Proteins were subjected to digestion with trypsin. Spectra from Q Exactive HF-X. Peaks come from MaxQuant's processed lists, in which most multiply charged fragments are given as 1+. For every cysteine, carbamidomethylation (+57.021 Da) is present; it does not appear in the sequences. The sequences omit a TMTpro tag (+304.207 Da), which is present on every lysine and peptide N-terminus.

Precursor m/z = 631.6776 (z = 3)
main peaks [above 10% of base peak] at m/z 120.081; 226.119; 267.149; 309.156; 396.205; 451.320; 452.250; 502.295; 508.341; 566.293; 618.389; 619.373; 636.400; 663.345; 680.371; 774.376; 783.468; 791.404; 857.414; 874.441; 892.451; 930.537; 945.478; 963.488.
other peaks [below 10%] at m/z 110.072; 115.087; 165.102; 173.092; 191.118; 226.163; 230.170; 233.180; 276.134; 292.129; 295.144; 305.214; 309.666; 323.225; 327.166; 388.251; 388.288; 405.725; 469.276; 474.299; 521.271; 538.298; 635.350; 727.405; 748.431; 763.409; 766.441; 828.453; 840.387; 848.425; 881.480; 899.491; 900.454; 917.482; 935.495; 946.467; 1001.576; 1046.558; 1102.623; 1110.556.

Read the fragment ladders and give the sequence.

The 3+ precursor ion, m/z 631.6776, has neutral mass 1892.011 Da.

Series: y; read from: C-terminus; start: water plus a proton (19.018):
y1 451.320: +432.302 = K(+304.21)
y2 508.341: +57.021 = G
y3 636.400: +128.059 = Q
y4 783.468: +147.068 = F
y5 930.537: +147.069 = F
y6 1001.576: +71.039 = A
y7 1102.623: +101.047 = T
Remainder from the last y ion to MH+: 790.40 = a gap (residues unknown)

Reading from the N-terminal end, the b series starts at a proton (1.007):
b1 452.250: +451.243 = M(+15.99) with the terminal +304.21
b2 566.293: +114.043 = N
b3 663.345: +97.052 = P
b4 791.404: +128.059 = Q
b5 892.451: +101.047 = T
b6 963.488: +71.037 = A
b7 1110.556: +147.068 = F

The peptide comes out as M[+15.9949]NPQTAFFQGK, calculated mass 1892.011 Da.

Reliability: 99%
Annotation: 451.32 is y1; 226.16 is y1^2; 508.34 is y2; 636.40 is y3; 783.47 is y4; 930.54 is y5; 1001.58 is y6; 1102.62 is y7; 452.25 is b1; 566.29 is b2; 663.35 is b3; 791.40 is b4; 892.45 is b5; 963.49 is b6; 1110.56 is b7; 618.39 is y3-18; 619.37 is y3-17; 766.44 is y4-17; 502.30 is b2-64; 727.41 is b4-64; 774.38 is b4-17; 828.45 is b5-64; 874.44 is b5-18; 899.49 is b6-64; 945.48 is b6-18; 946.47 is b6-17; 1046.56 is b7-64; 538.30 is a2; 635.35 is a3; 763.41 is a4; 935.50 is a6; 173.09 is internal TA; 226.12 is internal PQ; 267.15 is internal FF-28; 276.13 is internal FQ; 295.14 is internal FF; 309.16 is internal PQT-18; 327.17 is internal PQT; 120.08 is imm(F); 305.21 is whole tag